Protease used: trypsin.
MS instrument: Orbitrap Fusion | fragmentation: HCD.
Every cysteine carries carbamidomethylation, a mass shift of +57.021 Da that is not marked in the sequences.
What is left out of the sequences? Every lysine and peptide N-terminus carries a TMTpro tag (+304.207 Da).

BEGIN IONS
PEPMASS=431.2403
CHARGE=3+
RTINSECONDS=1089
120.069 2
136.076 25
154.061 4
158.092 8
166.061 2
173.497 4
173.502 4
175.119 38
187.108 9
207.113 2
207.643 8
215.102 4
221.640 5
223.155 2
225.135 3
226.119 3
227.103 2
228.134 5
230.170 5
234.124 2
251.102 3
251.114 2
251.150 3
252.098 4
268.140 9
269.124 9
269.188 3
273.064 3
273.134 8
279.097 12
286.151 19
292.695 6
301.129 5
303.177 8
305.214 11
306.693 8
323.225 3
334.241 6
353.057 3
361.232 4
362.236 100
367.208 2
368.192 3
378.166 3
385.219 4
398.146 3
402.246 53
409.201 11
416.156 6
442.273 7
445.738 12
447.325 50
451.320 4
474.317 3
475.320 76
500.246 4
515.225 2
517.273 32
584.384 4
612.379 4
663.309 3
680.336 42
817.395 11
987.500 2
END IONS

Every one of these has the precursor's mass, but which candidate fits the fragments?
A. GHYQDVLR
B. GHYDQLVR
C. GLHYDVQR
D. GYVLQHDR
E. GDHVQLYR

The answer is GLHYDVQR, option C. Matched b and y fragment ions: 2 for A, 2 for B, 12 for C, 2 for D and 2 for E.

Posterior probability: 0.99
What each peak is:
- b1, 362.24
- b2, 475.32
- y3, 402.25
- a2, 447.33
- y5, 680.34
- y1, 175.12
- y4, 517.27
- imm. Y, 136.08
- y2-NH3, 286.15
- b5++, 445.74
- int YD, 279.10
- whole tag, 305.21
- y6++, 409.20
- y6, 817.40
- int DV-CO, 187.11
- y6+++, 273.13
- y2, 303.18
- y1-NH3, 158.09
- b3++, 306.69
- a1, 334.24
- int HYD, 416.16
- int VQ, 228.13
- int HY, 301.13
- y4-NH3, 500.25
- y3-NH3, 385.22
- a3, 584.38
- b3, 612.38
- int DV, 215.10
- int YD-CO, 251.10
- y5-NH3, 663.31
- int YDV, 378.17
- int LH, 251.15
- int LH-CO, 223.16
- int HYDV, 515.23